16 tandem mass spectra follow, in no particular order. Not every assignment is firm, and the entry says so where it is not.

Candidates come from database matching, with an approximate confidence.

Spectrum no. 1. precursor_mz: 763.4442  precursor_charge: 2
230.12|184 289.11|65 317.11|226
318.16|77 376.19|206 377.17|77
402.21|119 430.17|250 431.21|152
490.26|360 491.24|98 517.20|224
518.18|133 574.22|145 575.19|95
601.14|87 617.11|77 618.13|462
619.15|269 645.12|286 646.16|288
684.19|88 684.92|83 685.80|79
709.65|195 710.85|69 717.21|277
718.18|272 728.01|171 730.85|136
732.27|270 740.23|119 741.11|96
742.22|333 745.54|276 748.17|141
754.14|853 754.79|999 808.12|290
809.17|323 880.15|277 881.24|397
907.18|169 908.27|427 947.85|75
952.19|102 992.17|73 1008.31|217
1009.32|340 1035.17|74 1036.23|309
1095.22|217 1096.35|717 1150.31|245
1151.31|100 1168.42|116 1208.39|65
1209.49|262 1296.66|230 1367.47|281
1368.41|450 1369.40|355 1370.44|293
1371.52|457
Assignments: 376.19 = y1; 490.26 = y2; 618.13 = y3; 717.21 = y4; 880.15 = y5; 1008.31 = y7; 1095.22 = y8; 1208.39 = y9; 317.11 = b1; 430.17 = b2; 517.20 = b3; 574.22 = b4; 645.12 = b5; 808.12 = b6; 907.18 = b7; 1035.17 = b8; 601.14 = y3-NH3; 289.11 = a1; 402.21 = a2; 617.11 = a5; 754.14 = prec-H2O^2; 754.79 = prec-NH3^2; 491.24 = y2 isotope
Best candidate: (tmt)-SISGAYVQNK(tmt) at M+1 (0.99)
Calculated monoisotopic mass: 1523.8713 Da; Share of listed intensity explained: 40%; Bond coverage: 9 of 9; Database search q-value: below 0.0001

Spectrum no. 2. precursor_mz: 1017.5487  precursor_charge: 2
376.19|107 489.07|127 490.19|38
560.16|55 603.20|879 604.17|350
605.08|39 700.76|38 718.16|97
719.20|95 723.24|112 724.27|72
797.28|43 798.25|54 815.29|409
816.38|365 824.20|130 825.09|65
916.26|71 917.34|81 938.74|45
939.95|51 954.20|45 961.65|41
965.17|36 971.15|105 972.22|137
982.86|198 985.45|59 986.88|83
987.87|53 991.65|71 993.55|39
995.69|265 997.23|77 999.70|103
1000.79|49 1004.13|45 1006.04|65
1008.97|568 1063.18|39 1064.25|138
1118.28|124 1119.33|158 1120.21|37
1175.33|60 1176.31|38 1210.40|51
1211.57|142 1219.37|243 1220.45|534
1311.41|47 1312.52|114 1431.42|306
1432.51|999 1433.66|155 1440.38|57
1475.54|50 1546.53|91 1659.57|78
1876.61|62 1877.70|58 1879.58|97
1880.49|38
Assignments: 376.19 = y1; 603.20 = y3; 718.16 = y4; 815.29 = y5; 916.26 = y6; 1210.40 = y8; 1311.41 = y9; 560.16 = b4; 723.24 = b5; 824.20 = b6; 971.15 = b7; 1118.28 = b8; 1219.37 = b9; 1431.42 = b11; 797.28 = y5-H2O; 798.25 = y5-NH3; 954.20 = b7-NH3; 489.07 = b3 or y2; 604.17 = y3 isotope; 825.09 = b6 isotope
Best candidate: (tmt)-TGTAYTFFTPN(deam)NIK(tmt) (0.95)
Calculated monoisotopic mass: 2033.0875 Da; Share of listed intensity explained: 38%; Bond coverage: 9 of 13; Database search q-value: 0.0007

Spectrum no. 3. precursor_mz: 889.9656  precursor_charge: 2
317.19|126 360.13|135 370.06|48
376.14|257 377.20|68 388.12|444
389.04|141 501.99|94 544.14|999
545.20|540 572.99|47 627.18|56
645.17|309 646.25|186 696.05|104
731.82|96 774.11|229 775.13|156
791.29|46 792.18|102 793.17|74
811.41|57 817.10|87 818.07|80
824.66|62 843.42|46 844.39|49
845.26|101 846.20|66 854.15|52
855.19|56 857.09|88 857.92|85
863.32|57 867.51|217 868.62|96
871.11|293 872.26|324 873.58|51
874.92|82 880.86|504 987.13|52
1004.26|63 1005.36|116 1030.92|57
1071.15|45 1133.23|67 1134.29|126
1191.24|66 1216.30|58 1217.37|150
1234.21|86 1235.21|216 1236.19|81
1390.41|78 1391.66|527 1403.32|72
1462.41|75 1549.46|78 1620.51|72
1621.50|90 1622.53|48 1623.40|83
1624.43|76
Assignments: 376.14 = y1; 544.14 = y3; 792.18 = y5; 1004.26 = y7; 1390.41 = y10; 696.05 = y10^2; 317.19 = b1; 388.12 = b2; 774.11 = b5; 1133.23 = b8; 1234.21 = b9; 370.06 = b2-H2O; 871.11 = b6-H2O; 1216.30 = b9-H2O; 360.13 = a2; 645.17 = b4 or y4; 872.26 = y6-NH3 or b6-NH3; 377.20 = y1 isotope; 389.04 = b2 isotope
Best candidate: (tmt)-SAPC(cam)EDPFTPAK(tmt) at M+1 (0.99)
Calculated monoisotopic mass: 1776.9122 Da; Share of listed intensity explained: 43%; Bond coverage: 7 of 11; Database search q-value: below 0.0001

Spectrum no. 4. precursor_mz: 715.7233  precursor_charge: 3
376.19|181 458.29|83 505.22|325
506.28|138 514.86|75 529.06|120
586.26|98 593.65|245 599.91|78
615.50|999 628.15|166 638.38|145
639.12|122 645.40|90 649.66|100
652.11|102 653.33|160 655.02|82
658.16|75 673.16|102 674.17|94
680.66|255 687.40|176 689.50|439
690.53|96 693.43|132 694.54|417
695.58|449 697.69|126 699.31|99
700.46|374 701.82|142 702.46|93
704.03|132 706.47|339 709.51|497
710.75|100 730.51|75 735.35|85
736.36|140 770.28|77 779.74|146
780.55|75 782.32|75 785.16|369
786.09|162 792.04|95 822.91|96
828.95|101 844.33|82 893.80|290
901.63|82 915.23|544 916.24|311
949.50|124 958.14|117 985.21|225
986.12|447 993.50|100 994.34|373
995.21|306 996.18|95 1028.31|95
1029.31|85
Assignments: 615.50 = y11^2; 673.16 = y12^2; 893.80 = y17^2; 514.86 = b8^2; 599.91 = b10^2; 649.66 = b11^2; 782.32 = b6-H2O; 709.51 = prec-H2O^3
Best candidate: (tmt)-EGIVTADIIGVANEDSRR at M+1 (0.50) / anything else (0.50)

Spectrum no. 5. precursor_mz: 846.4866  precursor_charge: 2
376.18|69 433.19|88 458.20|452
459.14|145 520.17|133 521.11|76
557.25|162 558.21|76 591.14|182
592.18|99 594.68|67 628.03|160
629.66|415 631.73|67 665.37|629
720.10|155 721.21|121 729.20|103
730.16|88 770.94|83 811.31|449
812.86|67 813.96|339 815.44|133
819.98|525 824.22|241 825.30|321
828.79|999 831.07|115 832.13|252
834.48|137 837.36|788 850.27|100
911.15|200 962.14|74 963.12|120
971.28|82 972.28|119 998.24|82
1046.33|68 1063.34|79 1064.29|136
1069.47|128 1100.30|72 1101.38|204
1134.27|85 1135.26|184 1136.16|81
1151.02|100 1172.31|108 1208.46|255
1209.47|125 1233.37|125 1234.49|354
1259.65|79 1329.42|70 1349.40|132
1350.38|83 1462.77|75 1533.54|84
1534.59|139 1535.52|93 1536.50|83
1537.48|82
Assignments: 376.18 = y1; 433.19 = y2; 520.17 = y3; 591.14 = y4; 720.10 = y5; 962.14 = y7; 1063.34 = y8; 1134.27 = y9; 1233.37 = y10; 458.20 = b2; 557.25 = b3; 628.03 = b4; 729.20 = b5; 971.28 = b7; 1100.30 = b8; 1046.33 = y8-NH3; 824.22 = b6-H2O; 459.14 = b2 isotope; 558.21 = b3 isotope
Best candidate: (tmt)-LDVATLEEASGK(tmt) at M+1 (0.99)
Calculated monoisotopic mass: 1689.9555 Da; Share of listed intensity explained: 22%; Bond coverage: 9 of 11; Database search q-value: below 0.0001

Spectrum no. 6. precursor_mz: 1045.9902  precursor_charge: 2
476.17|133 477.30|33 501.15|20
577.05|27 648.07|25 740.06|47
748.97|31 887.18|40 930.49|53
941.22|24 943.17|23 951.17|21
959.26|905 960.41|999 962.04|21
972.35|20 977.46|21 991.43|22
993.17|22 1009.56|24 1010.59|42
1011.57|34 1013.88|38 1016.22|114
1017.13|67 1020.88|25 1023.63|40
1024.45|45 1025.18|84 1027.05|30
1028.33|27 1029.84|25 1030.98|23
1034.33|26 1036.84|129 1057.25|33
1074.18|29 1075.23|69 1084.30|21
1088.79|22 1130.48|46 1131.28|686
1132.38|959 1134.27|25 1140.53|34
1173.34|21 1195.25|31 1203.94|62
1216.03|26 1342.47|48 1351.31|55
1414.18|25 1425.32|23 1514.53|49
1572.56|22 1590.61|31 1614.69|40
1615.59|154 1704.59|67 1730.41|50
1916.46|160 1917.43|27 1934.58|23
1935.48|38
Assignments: 501.15 = y4; 648.07 = y5; 959.26 = y8; 1614.69 = y13; 476.17 = b2; 577.05 = b3; 740.06 = b4; 887.18 = b5; 1016.22 = b6; 1131.28 = b7; 941.22 = y8-H2O; 1057.25 = y9-NH3; 477.30 = b2 isotope; 1017.13 = b6 isotope
Best candidate: (tmt)-MDTYFEDPLTFNPDR at M+1 (0.75) / (tmt)-MDTYFEDPLTFN(deam)PDR (0.20)
Deamidation and a 13C precursor both add about 1 Da.

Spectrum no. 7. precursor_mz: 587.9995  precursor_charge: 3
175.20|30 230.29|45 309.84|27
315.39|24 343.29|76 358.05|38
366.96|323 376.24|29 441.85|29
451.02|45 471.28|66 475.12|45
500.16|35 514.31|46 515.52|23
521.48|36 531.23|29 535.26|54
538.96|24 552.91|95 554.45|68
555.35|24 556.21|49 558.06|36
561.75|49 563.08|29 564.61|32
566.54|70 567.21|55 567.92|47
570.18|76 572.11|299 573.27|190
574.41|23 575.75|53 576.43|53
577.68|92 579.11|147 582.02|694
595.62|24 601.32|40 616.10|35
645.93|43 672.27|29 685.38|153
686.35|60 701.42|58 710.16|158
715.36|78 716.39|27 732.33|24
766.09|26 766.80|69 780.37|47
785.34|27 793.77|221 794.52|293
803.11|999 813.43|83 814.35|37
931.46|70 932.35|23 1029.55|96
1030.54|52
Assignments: 175.20 = y1; 531.23 = y4; 732.33 = y6; 366.96 = y6^2; 645.93 = y11^2; 710.16 = y12^2; 343.29 = b1; 471.28 = b2; 685.38 = b4; 813.43 = b5; 1029.55 = b7; 572.11 = b8^2; 793.77 = b12^2; 514.31 = y4-NH3; 601.32 = y5-NH3; 582.02 = prec-H2O^3; 686.35 = b4 isotope; 814.35 = b5 isotope; 1030.54 = b7 isotope
Best candidate: (tmt)-LQTLQSENSSLRR at M+1 (0.99)
Calculated monoisotopic mass: 1759.9743 Da; Share of listed intensity explained: 42%; Bond coverage: 8 of 12; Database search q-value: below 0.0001

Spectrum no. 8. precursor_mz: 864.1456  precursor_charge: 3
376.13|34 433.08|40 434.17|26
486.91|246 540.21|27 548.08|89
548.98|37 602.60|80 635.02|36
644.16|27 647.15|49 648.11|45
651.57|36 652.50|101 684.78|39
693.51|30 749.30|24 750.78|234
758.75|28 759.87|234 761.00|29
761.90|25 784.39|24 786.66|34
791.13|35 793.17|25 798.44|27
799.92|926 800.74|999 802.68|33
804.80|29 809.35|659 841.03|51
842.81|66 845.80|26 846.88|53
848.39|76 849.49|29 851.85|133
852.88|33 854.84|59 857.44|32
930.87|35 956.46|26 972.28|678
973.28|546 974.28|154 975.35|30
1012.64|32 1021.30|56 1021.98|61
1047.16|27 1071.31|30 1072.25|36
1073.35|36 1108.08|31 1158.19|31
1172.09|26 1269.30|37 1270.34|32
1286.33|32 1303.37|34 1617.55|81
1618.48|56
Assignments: 376.13 = y1; 433.08 = y2; 548.08 = y3; 647.15 = y4; 972.28 = y7; 486.91 = y7^2; 1071.31 = y8; 759.87 = b12^2; 809.35 = b13^2; 799.92 = b13-H2O^2; 750.78 = b12-H2O^2 or b12-NH3^2; 548.98 = y3 isotope
Best candidate: (tmt)-TPFSVGWQAVNTVPDLVDGK(tmt) at M+2 (0.95)
Calculated monoisotopic mass: 2587.4052 Da; Share of listed intensity explained: 47%; Bond coverage: 6 of 19; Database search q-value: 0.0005

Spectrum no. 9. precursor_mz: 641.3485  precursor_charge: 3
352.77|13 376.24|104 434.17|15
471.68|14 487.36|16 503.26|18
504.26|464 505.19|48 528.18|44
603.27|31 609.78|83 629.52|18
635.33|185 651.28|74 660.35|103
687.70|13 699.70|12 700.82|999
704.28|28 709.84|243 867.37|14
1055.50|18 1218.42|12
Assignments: 376.24 = y1; 504.26 = y2; 603.27 = y3; 704.28 = y4; 1055.50 = b7; 528.18 = b7^2; 1218.42 = b8; 609.78 = b8^2; 660.35 = b9^2; 709.84 = b10^2; 651.28 = b9-H2O^2; 700.82 = b10-H2O^2; 635.33 = prec-H2O^3; 505.19 = y2 isotope
Best candidate: (tmt)-N(deam)GTYEFLYTVQK(tmt) (0.95)
Calculated monoisotopic mass: 1921.0239 Da; Share of listed intensity explained: 95%; Bond coverage: 5 of 11; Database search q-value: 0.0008

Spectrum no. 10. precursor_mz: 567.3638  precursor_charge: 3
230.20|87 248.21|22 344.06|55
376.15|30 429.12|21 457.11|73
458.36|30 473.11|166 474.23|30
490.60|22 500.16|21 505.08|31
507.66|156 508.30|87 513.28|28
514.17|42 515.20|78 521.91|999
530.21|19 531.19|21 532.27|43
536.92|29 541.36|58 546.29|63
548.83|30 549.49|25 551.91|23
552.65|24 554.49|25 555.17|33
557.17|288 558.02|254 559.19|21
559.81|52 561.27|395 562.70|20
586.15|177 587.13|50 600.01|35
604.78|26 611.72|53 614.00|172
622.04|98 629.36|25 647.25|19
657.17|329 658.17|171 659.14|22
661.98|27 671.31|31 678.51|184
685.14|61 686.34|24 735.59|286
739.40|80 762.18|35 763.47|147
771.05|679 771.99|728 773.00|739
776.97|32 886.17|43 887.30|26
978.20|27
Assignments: 376.15 = y1; 473.11 = y2; 657.17 = y4; 507.66 = y5^2; 557.17 = y6^2; 622.04 = y7^2; 678.51 = y8^2; 344.06 = b1; 457.11 = b2; 586.15 = b3; 685.14 = b4; 521.91 = b5^2; 614.00 = b7^2; 429.12 = a2; 474.23 = y2 isotope; 587.13 = b3 isotope; 658.17 = y4 isotope; 686.34 = b4 isotope
Best candidate: (tmt)-NLEVK(tmt)PSPK(tmt) at M+1 (0.99)
Calculated monoisotopic mass: 1698.0648 Da; Share of listed intensity explained: 40%; Bond coverage: 7 of 8; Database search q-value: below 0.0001

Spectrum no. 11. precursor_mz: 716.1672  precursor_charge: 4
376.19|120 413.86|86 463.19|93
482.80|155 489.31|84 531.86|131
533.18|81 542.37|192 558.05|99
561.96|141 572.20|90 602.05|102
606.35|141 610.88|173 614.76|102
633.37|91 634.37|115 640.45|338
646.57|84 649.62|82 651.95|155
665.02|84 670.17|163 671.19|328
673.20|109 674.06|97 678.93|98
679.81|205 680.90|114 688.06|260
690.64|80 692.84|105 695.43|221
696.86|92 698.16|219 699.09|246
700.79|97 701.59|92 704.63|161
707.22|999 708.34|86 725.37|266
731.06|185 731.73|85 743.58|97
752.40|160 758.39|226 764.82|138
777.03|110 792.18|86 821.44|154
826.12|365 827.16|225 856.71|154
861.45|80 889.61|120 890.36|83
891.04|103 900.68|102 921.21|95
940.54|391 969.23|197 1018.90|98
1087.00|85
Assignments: 752.40 = y14^2; 826.12 = y15^2; 861.45 = y16^2; 890.36 = y17^2; 940.54 = y18^2; 572.20 = b3; 671.19 = b4; 821.44 = b14^2; 900.68 = b16^2; 969.23 = b17^2; 1018.90 = b18^2
Best candidate: (tmt)-QVDVPTLTGAFGILASHVPTLQVLR (0.99)
Calculated monoisotopic mass: 2860.6378 Da; Share of listed intensity explained: 20%; Bond coverage: 11 of 24; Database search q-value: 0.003

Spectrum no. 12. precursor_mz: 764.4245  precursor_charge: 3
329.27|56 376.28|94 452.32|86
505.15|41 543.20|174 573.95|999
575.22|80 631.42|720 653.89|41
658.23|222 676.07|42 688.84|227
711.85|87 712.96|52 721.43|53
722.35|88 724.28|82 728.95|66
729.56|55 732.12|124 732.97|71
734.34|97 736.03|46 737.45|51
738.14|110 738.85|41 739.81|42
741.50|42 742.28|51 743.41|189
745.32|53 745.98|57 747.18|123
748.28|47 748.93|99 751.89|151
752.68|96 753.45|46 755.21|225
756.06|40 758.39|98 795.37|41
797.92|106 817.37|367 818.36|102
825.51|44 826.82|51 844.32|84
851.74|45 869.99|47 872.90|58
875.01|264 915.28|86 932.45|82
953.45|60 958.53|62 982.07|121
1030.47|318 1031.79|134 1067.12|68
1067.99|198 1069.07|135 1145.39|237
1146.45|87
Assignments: 376.28 = y1; 452.32 = y4^2; 631.42 = y7^2; 688.84 = y8^2; 724.28 = y9^2; 817.37 = y10^2; 875.01 = y11^2; 932.45 = y12^2; 982.07 = y13^2; 329.27 = b1; 543.20 = b3; 658.23 = b4; 844.32 = b5; 915.28 = b6; 1030.47 = b7; 1145.39 = b8; 958.53 = b13^2; 758.39 = prec-H2O^3
Best candidate: (tmt)-VVDDWAN(deam)DGWGLK(tmt)K(tmt) (0.99)
Calculated monoisotopic mass: 2290.2566 Da; Share of listed intensity explained: 42%; Bond coverage: 10 of 13; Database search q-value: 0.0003

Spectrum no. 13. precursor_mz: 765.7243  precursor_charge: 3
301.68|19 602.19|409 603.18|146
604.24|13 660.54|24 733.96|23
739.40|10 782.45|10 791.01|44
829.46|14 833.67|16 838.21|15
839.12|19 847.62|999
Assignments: 602.19 = y3; 733.96 = b11^2; 791.01 = b12^2; 847.62 = b13^2; 603.18 = y3 isotope
Best candidate: (tmt)-C(cam)FSVDSPDSLENIPEK(tmt) (0.60) / anything else (0.40)

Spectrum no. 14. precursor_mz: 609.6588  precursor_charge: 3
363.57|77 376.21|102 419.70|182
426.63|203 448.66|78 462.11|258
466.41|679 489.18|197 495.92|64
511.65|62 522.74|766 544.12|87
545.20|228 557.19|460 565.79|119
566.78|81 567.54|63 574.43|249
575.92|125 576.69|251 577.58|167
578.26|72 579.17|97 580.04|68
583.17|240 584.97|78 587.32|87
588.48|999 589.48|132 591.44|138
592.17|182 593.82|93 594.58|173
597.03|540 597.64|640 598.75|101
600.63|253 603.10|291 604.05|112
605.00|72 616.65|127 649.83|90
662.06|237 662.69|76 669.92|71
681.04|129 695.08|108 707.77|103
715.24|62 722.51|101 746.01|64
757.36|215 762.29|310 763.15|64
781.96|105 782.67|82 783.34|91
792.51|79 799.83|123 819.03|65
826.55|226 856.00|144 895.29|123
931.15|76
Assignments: 522.74 = b8^2; 681.04 = b11^2; 762.29 = b12^2; 826.55 = b13^2; 495.92 = y8-H2O^2; 557.19 = b9-H2O^2; 376.21 = a2; 466.41 = b7^2 or y3
Best candidate: (tmt)-SSSQAQILSTQYQR at M+1 (0.50) / anything else (0.50)

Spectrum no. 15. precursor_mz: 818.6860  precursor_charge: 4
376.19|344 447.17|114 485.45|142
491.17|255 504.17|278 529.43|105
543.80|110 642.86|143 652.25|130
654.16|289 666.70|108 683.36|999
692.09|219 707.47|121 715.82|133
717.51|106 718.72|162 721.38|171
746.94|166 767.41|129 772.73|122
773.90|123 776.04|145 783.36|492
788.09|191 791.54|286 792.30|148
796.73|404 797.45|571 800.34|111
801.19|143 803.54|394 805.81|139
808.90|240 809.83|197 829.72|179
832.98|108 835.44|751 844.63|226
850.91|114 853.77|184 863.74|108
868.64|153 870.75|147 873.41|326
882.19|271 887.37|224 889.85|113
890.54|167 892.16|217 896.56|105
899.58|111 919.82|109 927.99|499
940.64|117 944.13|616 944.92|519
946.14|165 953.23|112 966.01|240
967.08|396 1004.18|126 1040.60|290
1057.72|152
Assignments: 376.19 = y1; 491.17 = y2; 654.16 = y3; 767.41 = y4; 882.19 = y5; 529.43 = b7^2; 652.25 = b9^2; 773.90 = b11^2; 835.44 = b19^3; 873.41 = b20^3
Best candidate: (tmt)-DLDFLHSVFQDQHLHTLLDLYDK(tmt) at M+1 (0.99)
Calculated monoisotopic mass: 3269.7127 Da; Share of listed intensity explained: 18%; Bond coverage: 8 of 22; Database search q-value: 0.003

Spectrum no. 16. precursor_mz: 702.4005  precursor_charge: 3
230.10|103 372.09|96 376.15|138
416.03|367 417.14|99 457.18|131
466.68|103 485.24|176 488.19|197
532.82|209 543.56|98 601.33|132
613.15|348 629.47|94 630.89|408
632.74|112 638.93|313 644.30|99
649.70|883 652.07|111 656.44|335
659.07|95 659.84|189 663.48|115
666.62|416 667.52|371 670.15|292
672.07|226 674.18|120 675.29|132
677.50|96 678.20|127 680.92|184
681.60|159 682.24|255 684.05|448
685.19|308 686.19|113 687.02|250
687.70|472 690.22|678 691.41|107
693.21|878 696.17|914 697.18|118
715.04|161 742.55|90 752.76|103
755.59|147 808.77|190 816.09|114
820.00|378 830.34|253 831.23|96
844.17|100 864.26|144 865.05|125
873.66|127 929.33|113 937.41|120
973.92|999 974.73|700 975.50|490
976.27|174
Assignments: 376.15 = y1; 416.03 = y3^2; 630.89 = y7^2; 752.76 = y9^2; 873.66 = y11^2; 488.19 = b2; 601.33 = b3; 677.50 = b10-H2O^2; 696.17 = prec-H2O^3
Best candidate: (tmt)-EELNENQSTPK(tmt)K(tmt) at M+1 (0.99)
Calculated monoisotopic mass: 2103.1780 Da; Share of listed intensity explained: 15%; Bond coverage: 6 of 11; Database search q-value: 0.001

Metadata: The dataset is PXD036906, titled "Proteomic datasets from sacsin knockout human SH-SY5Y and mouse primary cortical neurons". Taxonomy: Mus musculus. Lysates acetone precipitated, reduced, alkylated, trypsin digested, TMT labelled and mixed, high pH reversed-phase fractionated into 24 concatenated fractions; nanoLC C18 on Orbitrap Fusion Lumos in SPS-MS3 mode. The proteins had been digested by trypsin. Precursor fragmentation: CID. Expect fragment mass errors of up to 0.5 m/z.